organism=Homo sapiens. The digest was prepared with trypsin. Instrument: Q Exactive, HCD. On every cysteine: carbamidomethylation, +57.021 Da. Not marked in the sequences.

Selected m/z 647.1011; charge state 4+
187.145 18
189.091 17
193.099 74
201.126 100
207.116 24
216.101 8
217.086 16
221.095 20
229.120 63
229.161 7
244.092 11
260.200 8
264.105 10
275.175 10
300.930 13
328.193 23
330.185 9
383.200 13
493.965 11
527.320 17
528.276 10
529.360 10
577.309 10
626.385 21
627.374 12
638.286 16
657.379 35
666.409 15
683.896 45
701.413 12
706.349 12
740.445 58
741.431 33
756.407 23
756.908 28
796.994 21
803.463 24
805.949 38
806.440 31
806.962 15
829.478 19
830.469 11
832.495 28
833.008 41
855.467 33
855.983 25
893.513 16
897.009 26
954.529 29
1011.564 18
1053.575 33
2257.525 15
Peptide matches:
* GYSEQDLEAILDVVHLHHILQR - 0.90
Modified residues: none
Formula: C115H181N33O35
Precursor mass error: +13.7 ppm
Matched intensity: 32%
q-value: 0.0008
Measured neutral mass: 2584.375 Da
Order not shown by the fragments: G1-Y2, S3-L7, H15-L16, I19-R22
Fragment ions: a2 (193.099), b2 (221.095), internal LDV (328.193), y12 3+ (493.965), y8 2+ (527.320), y4 (529.360), y10 2+ (626.385), y5 (666.409), y11 2+ (683.896), y12 2+ (740.445), y13 2+ (796.994), y6 (803.463), y14 2+ (832.495), y15 2+ (897.009)